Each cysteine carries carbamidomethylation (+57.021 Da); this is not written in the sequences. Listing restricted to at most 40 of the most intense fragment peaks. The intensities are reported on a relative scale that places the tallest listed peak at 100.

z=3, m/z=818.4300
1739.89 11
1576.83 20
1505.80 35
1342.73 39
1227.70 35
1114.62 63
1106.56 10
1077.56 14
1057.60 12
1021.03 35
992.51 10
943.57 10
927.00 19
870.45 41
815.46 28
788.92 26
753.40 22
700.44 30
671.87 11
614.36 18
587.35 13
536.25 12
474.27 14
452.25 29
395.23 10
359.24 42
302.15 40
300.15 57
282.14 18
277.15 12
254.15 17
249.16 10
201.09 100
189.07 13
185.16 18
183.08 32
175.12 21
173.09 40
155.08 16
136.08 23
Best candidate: EAVIGMLYAYDLGNKDILDIAR (prob. 99%)
Modified residues: none
Chemical formula: C110H177N27O34S
Calculated monoisotopic mass: 2452.2672 Da
Precursor mass error: +0.4 ppm
Share of listed intensity explained: 93%
Cleavages seen: 19 of 21
From protein: Transcription antitermination protein NusB (nusB, A0AAI8MMK1)
Location: 9-30
Protein's organism: Helicobacter cinaedi
Measured neutral mass: 2452.268 Da
Order not fixed by the main ion series: E1-A2, I20-A21
Peak annotations: y1 at 175.12; y3 at 359.24; y4 at 474.27; y5 at 587.35; y6 at 700.44; y7 at 815.46; y8 at 943.57; y9 at 1057.60; y10 at 1114.62; y11 at 1227.70; y11^2 at 614.36; y12 at 1342.73; y12^2 at 671.87; y13 at 1505.80; y13^2 at 753.40; y14 at 1576.83; y14^2 at 788.92; y15 at 1739.89; y15^2 at 870.45; y16^2 at 927.00; y17^2 at 992.51; y18^2 at 1021.03; y19^2 at 1077.56; b2 at 201.09; b3 at 300.15; b2-H2O at 183.08; b3-H2O at 282.14; b4-H2O at 395.23; b5-H2O at 452.25; a2 at 173.09; int. GM at 189.07; int. LY-CO at 249.16; int. LY at 277.15; int. IGM at 302.15; immonium Y at 136.08

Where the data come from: The biological source of the sample is Helicobacter cinaedi CCUG 18818 = ATCC BAA-847. Conditions of this sample: strain: ATCC BAA-847. For digestion, trypsin was used. Measured on Q Exactive HF.